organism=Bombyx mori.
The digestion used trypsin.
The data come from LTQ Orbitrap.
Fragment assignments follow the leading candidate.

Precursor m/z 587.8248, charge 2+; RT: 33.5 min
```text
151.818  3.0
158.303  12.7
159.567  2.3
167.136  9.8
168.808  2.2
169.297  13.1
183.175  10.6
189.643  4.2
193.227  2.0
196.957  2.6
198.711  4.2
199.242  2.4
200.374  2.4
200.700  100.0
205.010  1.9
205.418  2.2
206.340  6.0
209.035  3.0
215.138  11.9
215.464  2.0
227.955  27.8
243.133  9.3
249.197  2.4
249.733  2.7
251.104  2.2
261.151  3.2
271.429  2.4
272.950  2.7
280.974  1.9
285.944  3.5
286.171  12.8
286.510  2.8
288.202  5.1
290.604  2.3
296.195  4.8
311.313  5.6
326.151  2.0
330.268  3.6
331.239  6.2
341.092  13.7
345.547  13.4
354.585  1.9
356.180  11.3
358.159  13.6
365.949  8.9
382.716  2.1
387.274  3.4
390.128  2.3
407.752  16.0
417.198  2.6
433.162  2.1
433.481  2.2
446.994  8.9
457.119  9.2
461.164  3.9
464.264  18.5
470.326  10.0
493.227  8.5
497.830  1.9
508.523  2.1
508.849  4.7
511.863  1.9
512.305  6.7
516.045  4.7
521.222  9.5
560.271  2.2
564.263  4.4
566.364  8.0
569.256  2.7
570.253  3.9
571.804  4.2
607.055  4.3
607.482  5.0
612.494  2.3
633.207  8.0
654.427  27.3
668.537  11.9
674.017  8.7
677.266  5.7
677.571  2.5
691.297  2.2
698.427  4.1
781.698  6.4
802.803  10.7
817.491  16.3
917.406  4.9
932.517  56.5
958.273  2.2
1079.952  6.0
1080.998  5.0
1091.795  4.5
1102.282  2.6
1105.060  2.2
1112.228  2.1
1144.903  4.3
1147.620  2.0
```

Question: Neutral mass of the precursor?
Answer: That works out to 1173.635 Da: (m/z − 1.00728) × 2.

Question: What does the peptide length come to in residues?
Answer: It has 10 residues.

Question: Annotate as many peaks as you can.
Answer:
y2 288.20
y3 387.27
y6 654.43
y7 817.49
y8 932.52
b2 243.13
b3 358.16
b4 521.22
y5-NH3 566.36
a2 215.14
a4 493.23
internal PVV 296.20

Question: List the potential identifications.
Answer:
1. LEDYAPVVIR (very strong, 98%)

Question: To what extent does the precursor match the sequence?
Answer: The calculated m/z comes out at 587.8270, for an error of -3.7 ppm.

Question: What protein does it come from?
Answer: Beta-galactosidase (100302607, A0A8R2R023), residues 20 to 29.